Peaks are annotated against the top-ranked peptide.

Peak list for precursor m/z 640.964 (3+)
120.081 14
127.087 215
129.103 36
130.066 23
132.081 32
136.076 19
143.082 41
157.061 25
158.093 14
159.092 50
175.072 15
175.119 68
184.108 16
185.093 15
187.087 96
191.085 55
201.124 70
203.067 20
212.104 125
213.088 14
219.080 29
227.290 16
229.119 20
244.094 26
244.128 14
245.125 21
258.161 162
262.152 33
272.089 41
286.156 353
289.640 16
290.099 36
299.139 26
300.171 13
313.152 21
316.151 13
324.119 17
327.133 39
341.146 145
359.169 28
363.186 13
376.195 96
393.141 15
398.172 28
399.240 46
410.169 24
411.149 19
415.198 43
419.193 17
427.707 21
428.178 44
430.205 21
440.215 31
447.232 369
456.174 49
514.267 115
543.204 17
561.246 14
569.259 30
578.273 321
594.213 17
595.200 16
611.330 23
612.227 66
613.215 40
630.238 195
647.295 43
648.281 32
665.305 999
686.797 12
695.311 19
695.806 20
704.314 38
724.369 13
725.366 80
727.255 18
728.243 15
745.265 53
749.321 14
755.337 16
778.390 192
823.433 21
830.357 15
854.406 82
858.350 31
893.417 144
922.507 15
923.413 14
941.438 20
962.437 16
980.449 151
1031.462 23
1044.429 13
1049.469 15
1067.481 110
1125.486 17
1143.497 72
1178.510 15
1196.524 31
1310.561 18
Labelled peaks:
y(1) 175.119
y(2) 262.152
y(3) 376.195
y(4) 447.232
y(5) 578.273
y(5) 2+ 289.640
y(6) 665.305
y(7) 778.390
y(8) 893.417
y(9) 980.449
y(10) 1067.481
y(11) 1196.524
y(12) 1310.561
y(13) 2+ 704.314
b(2) 286.156
b(3) 399.240
b(4) 514.267
b(6) 725.366
b(7) 854.406
b(8) 941.438
b(10) 1143.497
y(1)-NH3 158.093
y(2)-NH3 245.125
y(3)-NH3 359.169
y(4)-NH3 430.205
y(5)-NH3 561.246
y(6)-H2O 647.295
y(6)-NH3 648.281
y(9)-H2O 962.437
y(10)-H2O 1049.469
y(11)-H2O 1178.510
y(13)-H2O 2+ 695.311
y(13)-NH3 2+ 695.806
b(10)-H2O 1125.486
a(2) 258.161
int. SS-H2O 157.061
int. SS 175.072
int. PN-CO 184.108
int. DP-CO 185.093
int. SM-CO 191.085
int. IS 201.124
int. SD 203.067
int. PN 212.104
int. DP 213.088
int. SM 219.080
int. LD 229.119
int. NE 244.094
int. SSD-H2O 272.089
int. SSD 290.099
int. WL 300.171
int. SDI 316.151
int. DPN 327.133
int. PNE 341.146
int. WLD 415.198
int. PNES 428.178
int. LDPN 440.215
int. DPNE 456.174
int. PNESSD 630.238
W immonium 159.092
Suggested sequence: VWLDPNESSDISMANSR [99%]
Mods: none
Theoretical neutral mass: 1919.8683 Da
Explained intensity: 81%
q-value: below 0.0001
Observed mass: 1919.870 Da

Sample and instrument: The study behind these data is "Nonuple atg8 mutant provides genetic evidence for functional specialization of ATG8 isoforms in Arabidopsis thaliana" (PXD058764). The sample comes from Arabidopsis thaliana. Recorded for this sample: strain: Col-0; material: seedlings, 7-day-old; extract: streptavidin pull-down of biotinylated proteins, on-bead trypsin digest. Proteins were proteolysed with trypsin. Instrument and fragmentation method: Orbitrap Exploris 480, HCD.